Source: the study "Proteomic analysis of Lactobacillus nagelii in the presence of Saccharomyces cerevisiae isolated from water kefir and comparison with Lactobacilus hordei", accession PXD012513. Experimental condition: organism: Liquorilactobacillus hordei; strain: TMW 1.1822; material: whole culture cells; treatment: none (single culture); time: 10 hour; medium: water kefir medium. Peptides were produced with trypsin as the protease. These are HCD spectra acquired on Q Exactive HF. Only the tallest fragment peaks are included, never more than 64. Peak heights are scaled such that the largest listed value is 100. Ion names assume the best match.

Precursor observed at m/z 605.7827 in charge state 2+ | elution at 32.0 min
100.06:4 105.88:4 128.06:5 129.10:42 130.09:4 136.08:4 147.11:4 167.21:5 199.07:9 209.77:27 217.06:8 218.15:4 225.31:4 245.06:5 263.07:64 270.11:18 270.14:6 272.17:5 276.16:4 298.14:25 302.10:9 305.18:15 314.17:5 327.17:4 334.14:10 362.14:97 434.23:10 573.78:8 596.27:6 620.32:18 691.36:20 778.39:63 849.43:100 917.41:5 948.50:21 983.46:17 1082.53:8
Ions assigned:
147.11 → y1
218.15 → y2
305.18 → y3
434.23 → y4
620.32 → y6
691.36 → y7
778.39 → y8
849.43 → y9
948.50 → y10
263.07 → b2
362.14 → b3
129.10 → y1-H2O
130.09 → y1-NH3
199.07 → b2-CH4SO
245.06 → b2-H2O
298.14 → b3-CH4SO
334.14 → a3
573.78 → precursor-CH4SO++
Suggested sequence: M(+15.99)DVASASVESAK (99%)
Calculated monoisotopic mass: 1209.5547 Da
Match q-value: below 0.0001
Protein: Cell shape-determining protein MreB (mreB, A0A3S6QNM2)
Organism: Liquorilactobacillus hordei
Neutral mass: 1209.551 Da
Order not fixed by the main ion series: M1-D2, S7-V8